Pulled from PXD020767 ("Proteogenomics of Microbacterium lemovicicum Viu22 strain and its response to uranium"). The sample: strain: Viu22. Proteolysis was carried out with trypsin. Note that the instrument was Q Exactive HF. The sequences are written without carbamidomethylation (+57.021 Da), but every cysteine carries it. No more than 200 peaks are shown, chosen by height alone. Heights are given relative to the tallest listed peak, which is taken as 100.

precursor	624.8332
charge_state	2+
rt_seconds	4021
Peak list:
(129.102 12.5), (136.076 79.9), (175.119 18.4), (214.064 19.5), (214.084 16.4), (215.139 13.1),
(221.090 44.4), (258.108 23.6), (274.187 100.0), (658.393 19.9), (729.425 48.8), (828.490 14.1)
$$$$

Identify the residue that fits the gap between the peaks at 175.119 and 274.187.
They sit 99.068 apart, and that matches valine (V) (residue mass 99.068).

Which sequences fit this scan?
- YGEAVAVGLDVR, very high

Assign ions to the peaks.
  175.119 y1
  274.187 y2
  658.393 y6
  729.425 y7
  828.490 y8
  221.090 b2
  258.108 GEA internal
  136.076 immonium Y

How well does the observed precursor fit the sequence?
+0.7 ppm, based on a calculated m/z of 624.8328.

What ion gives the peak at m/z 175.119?
For m/z 175.119, the assignment is y1: the last residue (R), charge 1+.

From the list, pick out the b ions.
b2.